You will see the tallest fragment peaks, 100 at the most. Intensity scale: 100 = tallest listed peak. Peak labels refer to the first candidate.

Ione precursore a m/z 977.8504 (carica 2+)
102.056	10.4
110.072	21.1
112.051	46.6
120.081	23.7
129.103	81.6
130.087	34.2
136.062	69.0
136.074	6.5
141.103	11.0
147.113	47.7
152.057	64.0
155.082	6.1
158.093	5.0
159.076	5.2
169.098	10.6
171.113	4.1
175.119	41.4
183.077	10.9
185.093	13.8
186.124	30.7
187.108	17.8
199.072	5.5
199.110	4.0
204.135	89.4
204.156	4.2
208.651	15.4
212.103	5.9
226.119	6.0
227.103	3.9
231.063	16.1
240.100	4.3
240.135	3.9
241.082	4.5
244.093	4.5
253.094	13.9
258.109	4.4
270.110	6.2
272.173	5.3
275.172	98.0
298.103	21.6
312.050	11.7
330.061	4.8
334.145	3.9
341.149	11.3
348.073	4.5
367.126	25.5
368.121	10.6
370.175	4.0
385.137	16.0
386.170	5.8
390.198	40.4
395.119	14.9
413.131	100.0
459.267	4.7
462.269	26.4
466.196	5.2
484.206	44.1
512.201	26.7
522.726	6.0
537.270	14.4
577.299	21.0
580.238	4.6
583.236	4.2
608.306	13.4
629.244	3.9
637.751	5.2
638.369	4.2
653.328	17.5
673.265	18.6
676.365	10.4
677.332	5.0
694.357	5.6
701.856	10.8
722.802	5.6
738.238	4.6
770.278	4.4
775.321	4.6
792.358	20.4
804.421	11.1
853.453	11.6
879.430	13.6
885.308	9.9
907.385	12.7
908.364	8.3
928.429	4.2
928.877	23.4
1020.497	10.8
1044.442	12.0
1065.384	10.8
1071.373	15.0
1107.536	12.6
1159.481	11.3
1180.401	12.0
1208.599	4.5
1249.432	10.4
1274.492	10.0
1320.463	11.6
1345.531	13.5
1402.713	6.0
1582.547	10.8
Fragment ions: y_1+ +K = 147.113, y_2+ +G = 204.135, y_3+ +A = 275.172, y_4+ +D = 390.198, y_5+ +F = 537.270, y_6+ +A = 608.306, b_2+ +[-17.0265]-QA = 183.077, b_3+ +D = 298.103, b_4+ +D = 413.131, b_5+ +V = 512.201, b_6+ +A = 583.236, b_10+ = 1065.384, b_11+ +D = 1180.401, y_1-H2O+ = 129.103, y_1-NH3+ = 130.087, y_2-H2O+ = 186.124, y_2-NH3+ = 187.108, y_7-H3PO4+ = 677.332, y_8-H3PO4+ = 792.358, y_9-H3PO4+ = 907.385, y_10-H3PO4+ = 1044.442, y_10-H3PO4++ = 522.726, y_11-H3PO4+ = 1159.481, y_11-H3PO4++ = 580.238, y_12-H3PO4+ = 1274.492, y_12-H3PO4++ = 637.751, y_13-H3PO4+ = 1345.531, y_13-H3PO4++ = 673.265, y_14-H3PO4++ = 722.802, b_4-H2O+ = 395.119, b_12-H3PO4+ = 1249.432, b_13-H3PO4+ = 1320.463, b_15-H3PO4+ = 1582.547, a_2+ = 155.082, a_3+ = 270.110, a_4+ = 385.137, a_5+ = 484.206, p-H3PO4++ = 928.877, int(VA) = 171.113, int(DD) = 231.063, int(DAG) = 244.093, int(DH) = 253.094, int(DDH) = 368.121, imm(H) = 110.072, imm(F) = 120.081
Ranking:
* [-17.0265]-QADDVADDHDDS[+79.9663]AFDAGK - 99%
Mods: cyclisation to pyroglutamate on the N-terminus and phosphorylation on S12
Formula: C76H108N21O38P
Explained intensity: 61%
Backbone bonds with an ion: 13 of 17
Protein match: PHD finger and BAH domain-containing protein (NCU07412, Q7S1G1)
Protein positions: 866-883
Measured neutral mass: 1953.686 Da
Order not shown by the fragments: Q1-A2, D7-D10

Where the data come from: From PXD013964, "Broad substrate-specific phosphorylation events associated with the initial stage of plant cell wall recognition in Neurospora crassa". The sample was taken from Neurospora crassa. Conditions of this sample: strain: FGSC 2489; genotype: wild type; medium: Vogel's salts, pre-grown on 2% sucrose; treatment: D-glucose; dose: 2 mM; time: 2 minute; extract: IMAC phosphopeptide enrichment. The digesting enzyme was trypsin. Instrument of acquisition: Q Exactive.